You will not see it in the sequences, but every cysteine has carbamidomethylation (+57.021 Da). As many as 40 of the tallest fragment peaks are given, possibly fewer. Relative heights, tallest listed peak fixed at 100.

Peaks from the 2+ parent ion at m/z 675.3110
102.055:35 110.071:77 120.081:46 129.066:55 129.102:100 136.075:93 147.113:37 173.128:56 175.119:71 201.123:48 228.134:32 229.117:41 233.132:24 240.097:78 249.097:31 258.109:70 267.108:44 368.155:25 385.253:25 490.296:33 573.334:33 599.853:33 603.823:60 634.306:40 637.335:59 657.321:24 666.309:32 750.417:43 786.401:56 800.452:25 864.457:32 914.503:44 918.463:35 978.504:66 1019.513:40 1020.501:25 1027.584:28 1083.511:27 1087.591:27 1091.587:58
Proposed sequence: [Acetyl]-SHTDM[Oxidation]TSFPLR
Confidence: 0.90
PTMs: acetylation on the N-terminus and oxidation on M5; Formula: C57H88N16O20S; Monoisotopic mass: 1348.6082 Da; Precursor error: -0.5 ppm; Share of listed intensity explained: 27%; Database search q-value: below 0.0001; Order not fixed by the main ion series: S1-H2, D4-F8, P9-L10
Ions assigned: {"102.06": "a1", "110.07": "Imm-H", "120.08": "Imm-F", "175.12": "y1", "249.10": "b2-H2O", "267.11": "b2", "368.16": "b3", "385.25": "y3", "666.31": "parent-H2O++", "918.46": "y8-CH4SO", "1019.51": "y9-CH4SO", "1083.51": "y9"}
Looks chimeric with: EQLNNLM[Oxidation]TTLR, charge 2, m/z 674.85; its peaks: b2 258.11, y4 490.30, y5 637.34, y6 750.42, y7 864.46, y8 978.50, y9 1091.59

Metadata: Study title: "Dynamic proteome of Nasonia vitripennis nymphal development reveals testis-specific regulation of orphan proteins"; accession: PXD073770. Species of origin: Nasonia vitripennis. Peptides were produced with trypsin as the protease. Spectra were acquired on Q Exactive HF.